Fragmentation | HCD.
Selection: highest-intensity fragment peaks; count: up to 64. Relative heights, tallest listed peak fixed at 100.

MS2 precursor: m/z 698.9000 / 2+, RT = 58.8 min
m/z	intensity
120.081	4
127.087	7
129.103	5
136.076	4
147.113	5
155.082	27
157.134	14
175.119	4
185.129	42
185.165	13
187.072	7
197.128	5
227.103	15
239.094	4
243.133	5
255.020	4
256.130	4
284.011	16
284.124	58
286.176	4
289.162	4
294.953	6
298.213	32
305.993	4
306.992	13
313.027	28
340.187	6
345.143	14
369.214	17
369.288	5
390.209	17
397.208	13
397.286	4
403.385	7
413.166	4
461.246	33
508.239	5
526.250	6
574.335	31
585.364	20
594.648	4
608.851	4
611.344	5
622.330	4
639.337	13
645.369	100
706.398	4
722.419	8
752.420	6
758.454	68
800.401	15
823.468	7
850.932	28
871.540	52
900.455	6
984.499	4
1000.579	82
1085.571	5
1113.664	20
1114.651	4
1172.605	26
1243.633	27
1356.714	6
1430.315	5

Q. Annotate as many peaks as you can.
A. y1 175.119, y3 289.162, y4 390.209, y5 461.246, y6 574.335, y7 645.369, y8 758.454, y9 871.540, y10 1000.579, y11 1113.664, b2 155.082, b3 284.124, b4 397.208, b5 526.250, b6 639.337, b7 752.420, b5-H2O 508.239, a2 127.087, a3 256.130, a4 369.214, a6 611.344, int(IA-CO) 157.134, int(IA) 185.129, int(PE) 227.103, int(EI) 243.133, int(IAT) 286.176, int(LIA) 298.213, int(PEI) 340.187

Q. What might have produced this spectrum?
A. GPEIELIAIATGGR
How sure: 0.90
Competing matches: none close